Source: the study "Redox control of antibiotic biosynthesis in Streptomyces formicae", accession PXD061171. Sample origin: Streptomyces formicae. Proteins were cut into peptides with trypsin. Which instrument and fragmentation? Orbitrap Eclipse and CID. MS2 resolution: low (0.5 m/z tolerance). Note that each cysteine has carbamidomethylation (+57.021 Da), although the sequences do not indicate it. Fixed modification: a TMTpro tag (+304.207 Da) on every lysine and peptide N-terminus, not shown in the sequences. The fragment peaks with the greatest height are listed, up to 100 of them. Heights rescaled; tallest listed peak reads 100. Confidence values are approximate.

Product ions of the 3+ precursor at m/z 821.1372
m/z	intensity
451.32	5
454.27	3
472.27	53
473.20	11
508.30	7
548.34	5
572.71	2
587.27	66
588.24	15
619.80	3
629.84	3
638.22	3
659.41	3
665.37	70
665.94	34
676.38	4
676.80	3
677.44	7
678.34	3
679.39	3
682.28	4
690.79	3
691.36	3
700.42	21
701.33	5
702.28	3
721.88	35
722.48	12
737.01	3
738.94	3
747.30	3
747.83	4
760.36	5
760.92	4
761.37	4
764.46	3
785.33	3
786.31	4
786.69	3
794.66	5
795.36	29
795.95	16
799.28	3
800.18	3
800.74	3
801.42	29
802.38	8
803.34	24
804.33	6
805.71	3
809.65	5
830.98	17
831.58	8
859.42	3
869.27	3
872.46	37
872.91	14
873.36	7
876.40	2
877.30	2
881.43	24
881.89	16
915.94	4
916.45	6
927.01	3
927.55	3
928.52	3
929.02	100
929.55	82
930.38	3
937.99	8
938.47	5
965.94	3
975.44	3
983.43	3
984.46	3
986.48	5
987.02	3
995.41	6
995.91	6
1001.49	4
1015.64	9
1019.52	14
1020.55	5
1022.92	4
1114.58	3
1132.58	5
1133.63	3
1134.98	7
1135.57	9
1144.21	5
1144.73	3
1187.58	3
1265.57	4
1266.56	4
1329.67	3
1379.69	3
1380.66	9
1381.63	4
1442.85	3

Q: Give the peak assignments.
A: {"472.27": "y4", "587.27": "y5", "700.42": "y6", "801.42": "y7", "872.46": "y8", "1019.52": "y9", "1132.58": "y10", "659.41": "y12^2+", "803.34": "b6", "1015.64": "b8", "1144.73": "b9", "1329.67": "b11", "665.37": "b11^2+", "1442.85": "b12", "721.88": "b12^2+", "795.36": "b13^2+", "830.98": "b14^2+", "881.43": "b15^2+", "937.99": "b16^2+", "454.27": "y4-18", "1001.49": "y9-18", "929.02": "b16-18^2+", "548.34": "a3", "1135.57": "b20-18^2+ or b20-17^2+", "473.20": "y4 isotope", "588.24": "y5 isotope", "701.33": "y6 isotope", "802.38": "y7 isotope", "804.33": "b6 isotope", "1020.55": "y9 isotope", "1133.63": "y10 isotope"}

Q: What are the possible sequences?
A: LTGAGVLVENALFATLDPTVR, confident, 99%